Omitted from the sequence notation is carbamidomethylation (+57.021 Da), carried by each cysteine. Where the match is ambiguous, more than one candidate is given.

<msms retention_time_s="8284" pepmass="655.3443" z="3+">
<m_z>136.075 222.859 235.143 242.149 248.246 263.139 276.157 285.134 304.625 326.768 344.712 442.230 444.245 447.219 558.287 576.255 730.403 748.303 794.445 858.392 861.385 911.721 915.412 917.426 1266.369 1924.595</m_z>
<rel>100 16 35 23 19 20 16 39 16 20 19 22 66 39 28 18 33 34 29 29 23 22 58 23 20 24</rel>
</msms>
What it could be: {"YVAAYLLAALGGNENPEAK": 0.90}
Chemical formula: C89H138N22O28
Precursor mass error: +3.0 ppm
Explained intensity: 49%
Cleavages seen: 6 of 18
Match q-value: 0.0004
Taxon: Sparus aurata
Order not shown by the fragments: Y1-V2, A3-L7, A8-L10, G12-E14, P16-K19
Labelled peaks:
ion	m/z
y4	444.25
y5	558.29
y8	858.39
y9	915.41
b2	263.14
b7	794.45
a2	235.14
int. VAA	242.15
immonium Y	136.08

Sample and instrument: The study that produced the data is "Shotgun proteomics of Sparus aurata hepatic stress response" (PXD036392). Biological source: Sparus aurata. Conditions of this sample: material: liver; trial: overcrowding; time: 54 days. Protease: trypsin. Mass spectrometer used: Q Exactive.